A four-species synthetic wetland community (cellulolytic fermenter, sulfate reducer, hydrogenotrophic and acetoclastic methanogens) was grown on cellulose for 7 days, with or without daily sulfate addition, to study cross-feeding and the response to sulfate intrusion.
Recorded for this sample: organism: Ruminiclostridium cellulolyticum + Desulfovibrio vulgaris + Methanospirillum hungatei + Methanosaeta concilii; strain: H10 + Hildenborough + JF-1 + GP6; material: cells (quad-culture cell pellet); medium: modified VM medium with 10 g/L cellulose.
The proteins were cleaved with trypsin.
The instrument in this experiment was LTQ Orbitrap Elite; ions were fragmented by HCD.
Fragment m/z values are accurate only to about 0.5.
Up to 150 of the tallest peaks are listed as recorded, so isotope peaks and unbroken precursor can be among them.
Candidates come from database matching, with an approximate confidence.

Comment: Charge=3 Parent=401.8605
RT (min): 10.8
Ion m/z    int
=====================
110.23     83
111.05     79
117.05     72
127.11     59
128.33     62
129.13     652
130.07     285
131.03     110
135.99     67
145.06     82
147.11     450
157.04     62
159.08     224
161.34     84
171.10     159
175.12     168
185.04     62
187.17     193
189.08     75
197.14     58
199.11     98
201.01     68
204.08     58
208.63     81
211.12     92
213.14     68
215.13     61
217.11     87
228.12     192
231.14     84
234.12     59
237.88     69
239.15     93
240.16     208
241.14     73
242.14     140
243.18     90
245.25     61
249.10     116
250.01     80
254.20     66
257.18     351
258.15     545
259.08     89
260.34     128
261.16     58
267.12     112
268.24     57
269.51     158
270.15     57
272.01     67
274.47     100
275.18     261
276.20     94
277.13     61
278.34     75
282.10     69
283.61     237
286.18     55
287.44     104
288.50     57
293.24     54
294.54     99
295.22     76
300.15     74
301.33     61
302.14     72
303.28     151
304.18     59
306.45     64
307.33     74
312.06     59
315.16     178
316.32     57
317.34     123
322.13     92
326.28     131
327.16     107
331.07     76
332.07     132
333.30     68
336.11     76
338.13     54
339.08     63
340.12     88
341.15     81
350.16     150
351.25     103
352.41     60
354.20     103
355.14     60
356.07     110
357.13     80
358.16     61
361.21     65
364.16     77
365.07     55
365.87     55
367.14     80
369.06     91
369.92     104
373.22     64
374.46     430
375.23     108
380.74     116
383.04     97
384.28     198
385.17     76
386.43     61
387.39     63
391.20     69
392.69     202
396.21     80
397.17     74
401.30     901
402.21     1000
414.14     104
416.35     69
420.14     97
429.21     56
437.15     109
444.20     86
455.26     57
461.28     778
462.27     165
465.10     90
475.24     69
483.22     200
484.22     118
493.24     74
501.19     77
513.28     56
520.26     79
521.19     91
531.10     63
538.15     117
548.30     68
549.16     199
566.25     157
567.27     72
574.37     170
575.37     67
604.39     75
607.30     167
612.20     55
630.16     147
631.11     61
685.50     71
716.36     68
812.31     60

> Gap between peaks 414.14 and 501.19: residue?
The gap amounts to 87.05; the matching residue is serine (S) at residue mass 87.03.

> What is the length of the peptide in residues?
10 residues long.

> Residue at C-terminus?
Lysine (K)

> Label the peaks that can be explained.
147.11 y1, 275.18 y2, 461.28 y4, 574.37 y5, 414.14 b3, 501.19 b4, 630.16 b5, 129.13 y1-H2O, 257.18 y2-H2O, 258.15 y2-NH3, 483.22 b4-H2O, 612.20 b5-H2O, 812.31 b7-H2O, 249.10 a2, 462.27 y4 isotope, 575.37 y5 isotope, 631.11 b5 isotope

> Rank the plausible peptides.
{"M[+15.9949]EHSELSVQK": "98%"}

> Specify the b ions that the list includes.
b3, b4 and b5.

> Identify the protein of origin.
Anti-sigma factor antagonist (Ccel_0398, B8I5W6, Ruminiclostridium cellulolyticum), residues 1 to 10.